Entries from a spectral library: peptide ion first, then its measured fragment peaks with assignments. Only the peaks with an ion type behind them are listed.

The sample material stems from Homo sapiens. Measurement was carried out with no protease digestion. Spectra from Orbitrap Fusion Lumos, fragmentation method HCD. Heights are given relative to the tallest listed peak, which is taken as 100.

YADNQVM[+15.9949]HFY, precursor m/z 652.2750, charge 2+
[136.076, 100] (imm Y)
[207.113, 65] (a(2))
[1069.439, 35] (y(8))
[466.207, 30] (y(3))
[235.108, 27] (b(2))
[613.243, 22] (y(4))
[1005.435, 18] (y(8)-CH4SO)
[120.081, 17] (imm F)
[1140.475, 16] (y(9))
[350.134, 15] (b(3))
[712.315, 15] (y(5))
[1076.478, 10] (y(9)-CH4SO)
[182.081, 10] (y(1))
[955.416, 9] (y(7) isotope)
[954.412, 9] (y(7))
[285.134, 9] (HF internal)
[285.101, 9] (M[+15.9949]H internal)
[648.316, 9] (y(5)-CH4SO)
[329.149, 8] (y(2))
[432.168, 8] (M[+15.9949]HF internal)
[575.208, 8] (b(5)-NH3)
[110.071, 8] (imm H)
[464.177, 7] (b(4))
[823.350, 7] (y(6)-NH3)
[840.368, 6] (y(6))
Confidence in the match: 0.99

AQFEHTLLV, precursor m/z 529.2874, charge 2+
[827.405, 100] (b(7))
[809.394, 62] (b(7)-H2O)
[200.103, 55] (b(2))
[714.320, 49] (b(6))
[940.485, 44] (b(8))
[231.170, 42] (y(2))
[118.086, 39] (y(1))
[183.076, 33] (b(2)-NH3)
[858.472, 30] (y(7))
[696.309, 21] (b(6)-H2O)
[515.225, 20] (FEHT internal)
[799.408, 17] (a(7))
[613.273, 13] (b(5))
[582.359, 12] (y(5))
[414.177, 10] (FEH internal)
[922.478, 10] (b(8)-H2O)
[215.139, 10] (TL internal)
[357.664, 9] (b(6) 2+)
[912.490, 8] (a(8))
[120.081, 7] (imm F)
Confidence in the match: 0.99

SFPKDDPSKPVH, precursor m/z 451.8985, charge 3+
[207.113, 100] (a(2))
[456.209, 37] (PKDD internal)
[156.077, 36] (y(1))
[332.692, 34] (y(6) 2+)
[560.293, 33] (y(10) 2+)
[664.378, 29] (y(6))
[373.864, 24] (y(10) 3+)
[352.199, 20] (y(3))
[894.432, 17] (y(8))
[120.081, 17] (imm F)
[567.324, 16] (y(5))
[110.071, 15] (imm H)
[226.155, 15] (PK internal)
[511.767, 13] (y(9) 2+)
[341.182, 8] (PKD internal)
[235.108, 8] (b(2))
[480.293, 6] (y(4))
[509.308, 6] (PSKPV internal)
[690.308, 6] (b(6))
[313.187, 6] (PSK internal)
[359.156, 5] (KDD internal)
[779.404, 4] (y(7))
[323.687, 4] (y(6)-H2O 2+)
[255.145, 4] (y(2))
[1022.526, 4] (y(9))
[428.213, 3] (DPSK internal)
Confidence in the match: 0.99